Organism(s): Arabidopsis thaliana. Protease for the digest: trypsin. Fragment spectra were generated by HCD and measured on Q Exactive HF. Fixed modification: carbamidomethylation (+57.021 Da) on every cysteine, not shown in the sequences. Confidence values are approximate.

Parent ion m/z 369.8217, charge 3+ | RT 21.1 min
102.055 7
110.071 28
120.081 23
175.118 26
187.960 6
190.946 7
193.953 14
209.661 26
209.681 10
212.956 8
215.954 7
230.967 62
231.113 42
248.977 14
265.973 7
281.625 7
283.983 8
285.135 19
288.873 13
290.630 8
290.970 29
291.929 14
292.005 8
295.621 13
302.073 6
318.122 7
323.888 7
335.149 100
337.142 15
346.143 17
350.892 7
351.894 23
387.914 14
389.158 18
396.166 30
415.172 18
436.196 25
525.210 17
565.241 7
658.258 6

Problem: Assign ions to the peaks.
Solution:
175.118,y1 +R
335.149,y2 +C
436.196,y3 +T
565.241,y4 +E
318.122,y2-17
396.166,b3-18
525.210,b4-18
102.055,a1
110.071,imm. H
120.081,imm. F

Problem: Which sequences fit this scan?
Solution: EFHEETCR (confident)

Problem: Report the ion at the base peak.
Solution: m/z 335.149 represents y2, namely the last 2 residues (CR), charge 1+.

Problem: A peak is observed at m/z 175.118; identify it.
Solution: Assignment for m/z 175.118: y1, i.e. the last residue (R), charge 1+.